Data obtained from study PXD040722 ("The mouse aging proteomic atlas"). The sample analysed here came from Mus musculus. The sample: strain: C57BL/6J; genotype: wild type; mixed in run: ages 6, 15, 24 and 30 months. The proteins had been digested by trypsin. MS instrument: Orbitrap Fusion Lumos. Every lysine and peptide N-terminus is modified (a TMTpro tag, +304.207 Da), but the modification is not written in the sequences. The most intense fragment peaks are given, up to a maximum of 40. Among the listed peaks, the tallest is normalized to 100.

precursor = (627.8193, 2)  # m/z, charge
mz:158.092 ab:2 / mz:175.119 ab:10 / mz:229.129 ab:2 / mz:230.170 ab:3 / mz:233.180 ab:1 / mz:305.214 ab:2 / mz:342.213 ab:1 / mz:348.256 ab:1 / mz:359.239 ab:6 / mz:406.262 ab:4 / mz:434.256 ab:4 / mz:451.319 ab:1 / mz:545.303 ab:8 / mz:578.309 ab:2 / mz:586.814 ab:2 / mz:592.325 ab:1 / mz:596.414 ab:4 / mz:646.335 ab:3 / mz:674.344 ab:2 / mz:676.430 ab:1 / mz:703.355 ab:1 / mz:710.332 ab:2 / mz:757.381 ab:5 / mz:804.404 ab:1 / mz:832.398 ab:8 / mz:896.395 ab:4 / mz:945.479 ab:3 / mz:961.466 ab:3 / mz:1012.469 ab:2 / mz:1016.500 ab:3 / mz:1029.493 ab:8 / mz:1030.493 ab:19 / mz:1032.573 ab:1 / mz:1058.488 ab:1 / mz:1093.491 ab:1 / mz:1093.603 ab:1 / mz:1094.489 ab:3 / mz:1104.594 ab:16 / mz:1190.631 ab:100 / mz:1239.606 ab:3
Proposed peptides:
* EM[Oxidation]EGELAR (99%)
Precursor error: -0.5 ppm
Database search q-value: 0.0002
Species: Mus musculus
Observed mass: 1253.624 Da
Residues the ladder does not order: G4-E5, L6-A7
Identified fragments: y1-NH3 at 158.092 | y1 at 175.119 | y2-NH3 at 229.129 | cleaved tag at 305.214 | y3-NH3 at 342.213 | y3 at 359.239 | a1 at 406.262 | b1 at 434.256 | y5 at 545.303 | b3-CH4SO at 646.335 | y6 at 674.344 | b4-CH4SO at 703.355 | b3 at 710.332 | y7-CH4SO at 757.381 | b5-CH4SO at 832.398 | b5 at 896.395 | b6-CH4SO at 945.479